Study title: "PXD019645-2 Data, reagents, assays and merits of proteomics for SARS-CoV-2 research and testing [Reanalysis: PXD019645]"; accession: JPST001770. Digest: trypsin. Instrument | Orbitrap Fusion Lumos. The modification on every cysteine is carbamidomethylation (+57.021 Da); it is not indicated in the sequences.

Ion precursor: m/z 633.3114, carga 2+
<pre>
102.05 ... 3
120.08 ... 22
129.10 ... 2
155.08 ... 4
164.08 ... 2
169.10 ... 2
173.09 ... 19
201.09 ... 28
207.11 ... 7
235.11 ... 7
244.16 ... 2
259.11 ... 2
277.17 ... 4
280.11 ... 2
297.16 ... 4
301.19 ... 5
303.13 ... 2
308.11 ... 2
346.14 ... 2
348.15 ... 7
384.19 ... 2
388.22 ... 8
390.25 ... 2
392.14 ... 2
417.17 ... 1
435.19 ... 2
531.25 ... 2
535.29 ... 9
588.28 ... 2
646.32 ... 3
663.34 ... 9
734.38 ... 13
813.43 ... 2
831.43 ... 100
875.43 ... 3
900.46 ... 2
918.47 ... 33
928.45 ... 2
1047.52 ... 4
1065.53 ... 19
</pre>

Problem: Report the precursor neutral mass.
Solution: The m/z less the proton mass (1.00728), all multiplied by 2, is 1264.608 Da.

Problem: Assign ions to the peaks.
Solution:
y2+ 244.16
y3+ 301.19
y4+ 388.22
y5+ 535.29
y6+ 663.34
y7+ 734.38
y8+ 831.43
y9+ 918.47
y10+ 1065.53
b2+ 201.09
b3+ 348.15
b4+ 435.19
y1-H2O+ 129.10
y6-NH3+ 646.32
y8-H2O+ 813.43
y9-H2O+ 900.46
y10-H2O+ 1047.52
b4-H2O+ 417.17
a2+ 173.09
int(GP) 155.08
int(PA) 169.10
int(FS-CO) 207.11
int(FS) 235.11
int(PAQ) 297.16
int(SPAQ) 384.19
int(PAQFS) 531.25
int(PAQFSG) 588.28
Imm-E 102.05
Imm-F 120.08

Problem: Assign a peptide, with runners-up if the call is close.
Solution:
1) AEFSPAQFSGPK 0.99

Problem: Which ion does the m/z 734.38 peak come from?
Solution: The peak at m/z 734.38 belongs to y7+, i.e. the last 7 residues (AQFSGPK), charge 1+.

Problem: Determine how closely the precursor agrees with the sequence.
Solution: The error is -0.4 ppm, given a calculated m/z of 633.3117.